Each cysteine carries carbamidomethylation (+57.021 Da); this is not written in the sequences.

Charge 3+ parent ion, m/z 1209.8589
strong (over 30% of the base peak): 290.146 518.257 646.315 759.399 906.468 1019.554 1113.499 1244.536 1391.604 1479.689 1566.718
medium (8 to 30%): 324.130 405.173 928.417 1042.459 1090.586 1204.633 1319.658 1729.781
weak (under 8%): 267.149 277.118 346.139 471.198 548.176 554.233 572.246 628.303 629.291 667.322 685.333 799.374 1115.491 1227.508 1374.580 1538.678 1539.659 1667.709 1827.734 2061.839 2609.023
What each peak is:
- 290.146: y2 +DR
- 405.173: y3 +D
- 518.257: y4 +L
- 646.315: y5 +Q
- 759.399: y6 +L
- 906.468: y7 +F
- 1019.554: y8 +L
- 1090.586: y9 +A
- 1204.633: y10 +N
- 1319.658: y11 +D
- 1479.689: y12 +C
- 1566.718: y13 +S
- 1729.781: y14 +Y
- 324.130: b3 +DAH
- 471.198: b4 +F
- 572.246: b5 +T
- 685.333: b6 +L
- 799.374: b7 +N
- 928.417: b8 +E
- 1042.459: b9 +N
- 1113.499: b10 +A
- 1244.536: b11 +M
- 1391.604: b12 +F
- 1538.678: b13 +F
- 1667.709: b14 +E
- 1827.734: b15 +C
- 2061.839: b17 +AY
- 2609.023: b22
- 628.303: y5-18
- 629.291: y5-17
- 554.233: b5-18
- 667.322: b6-18
- 1227.508: b11-17
- 1374.580: b12-17
- 277.118: internal FE
Putative IDs:
1) DAHFTLNENAMFFECAYSCDNALFLQLDDR: 99%
Mods: only the fixed ones
Chemical formula: C158H227N41O52S3
Theoretical neutral mass: 3626.5541 Da
Precursor error: +0.2 ppm
Intensity explained: 97%

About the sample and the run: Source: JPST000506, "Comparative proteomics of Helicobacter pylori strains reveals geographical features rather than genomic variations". Recorded for this sample: organism: Helicobacter pylori. Digestion enzyme: trypsin.